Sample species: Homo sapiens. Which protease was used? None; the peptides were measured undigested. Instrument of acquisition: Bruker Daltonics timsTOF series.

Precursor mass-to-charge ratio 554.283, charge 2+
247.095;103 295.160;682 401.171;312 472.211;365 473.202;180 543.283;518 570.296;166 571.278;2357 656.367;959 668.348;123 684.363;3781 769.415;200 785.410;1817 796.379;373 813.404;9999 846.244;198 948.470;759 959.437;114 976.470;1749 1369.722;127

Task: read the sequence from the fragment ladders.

Precursor neutral mass is 1106.551 Da (m/z 554.283, charge state 2+).

The b-ion series, read from the N-terminus, with a start of 1.007 (one proton):
b 401.171: +400.164 = an unresolved gap
b 472.211: +71.040 = A
b 571.278: +99.067 = V
b 684.363: +113.085 = L/I
b 813.404: +129.041 = E
b 976.470: +163.066 = Y
What is left from the last b ion to MH+ less water: 113.08 = L/I

Reading, N- to C-terminus: <400.164>AVLEYL (unresolved stretches are given as masses). L is written for L/I.

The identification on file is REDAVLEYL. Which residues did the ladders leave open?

The gap of 400.164 is RED, calculated 400.171.
Its calculated mass is 1106.561 Da, and the precursor gives 1106.551.

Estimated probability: 0.99
Peak annotations:
y2 +YL 295.16
b3 +RED 401.17
b4 +A 472.21
b5 +V 571.28
b6 +L 684.36
b7 +E 813.40
b8 +Y 976.47
b7-17 796.38
b8-17 959.44
a5 543.28
a6 656.37
a7 785.41
a8 948.47